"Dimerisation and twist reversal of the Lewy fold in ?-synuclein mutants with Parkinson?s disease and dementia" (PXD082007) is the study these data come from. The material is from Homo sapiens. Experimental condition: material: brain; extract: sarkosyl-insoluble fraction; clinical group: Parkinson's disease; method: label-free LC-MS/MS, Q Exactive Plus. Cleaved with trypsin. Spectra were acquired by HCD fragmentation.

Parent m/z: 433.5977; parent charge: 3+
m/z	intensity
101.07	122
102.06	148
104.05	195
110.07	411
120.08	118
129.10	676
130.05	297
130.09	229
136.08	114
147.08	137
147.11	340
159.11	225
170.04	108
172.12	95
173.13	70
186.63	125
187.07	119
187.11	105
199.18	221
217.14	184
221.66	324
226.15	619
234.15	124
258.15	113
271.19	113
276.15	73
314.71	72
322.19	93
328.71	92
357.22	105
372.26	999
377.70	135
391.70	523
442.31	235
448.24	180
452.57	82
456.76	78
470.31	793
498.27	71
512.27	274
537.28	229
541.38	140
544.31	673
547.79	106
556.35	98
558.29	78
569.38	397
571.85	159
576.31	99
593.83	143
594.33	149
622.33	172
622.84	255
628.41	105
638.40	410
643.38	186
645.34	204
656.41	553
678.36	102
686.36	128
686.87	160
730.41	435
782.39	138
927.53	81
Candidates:
- LRSIVSVGDPKK, probability 0.99
Chemical formula: C57H103N17O17
Calculated mass: 1297.7718 Da
Explained intensity: 46%
Backbone bonds with an ion: 7 of 11
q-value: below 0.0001
Measured neutral mass: 1297.771 Da
Residues whose order the peaks leave open: L1-S3, G8-D9, P10-K11
Ion assignments:
101.07	122	?
102.06	148	?
104.05	195	?
110.07	411	?
120.08	118	?
129.10	676	y1-H2O
130.05	297	?
130.09	229	y1-NH3
136.08	114	?
147.08	137	?
147.11	340	y1
159.11	225	?
170.04	108	?
172.12	95	?
173.13	70	?
186.63	125	y3²⁺
187.07	119	?
187.11	105	?
199.18	221	?
217.14	184	?
221.66	324	?
226.15	619	?
234.15	124	?
258.15	113	?
271.19	113	?
276.15	73	?
314.71	72	?
322.19	93	y6²⁺
328.71	92	b6²⁺
357.22	105	b3
372.26	999	y3
377.70	135	?
391.70	523	?
442.31	235	a4
448.24	180	?
452.57	82	?
456.76	78	?
470.31	793	b4
498.27	71	?
512.27	274	?
537.28	229	?
541.38	140	a5
544.31	673	y5
547.79	106	?
556.35	98	?
558.29	78	?
569.38	397	b5
571.85	159	?
576.31	99	?
593.83	143	?
594.33	149	?
622.33	172	?
622.84	255	?
628.41	105	a6
638.40	410	b6-H2O
643.38	186	y6
645.34	204	?
656.41	553	b6
678.36	102	?
686.36	128	?
686.87	160	?
730.41	435	y7
782.39	138	?
927.53	81	?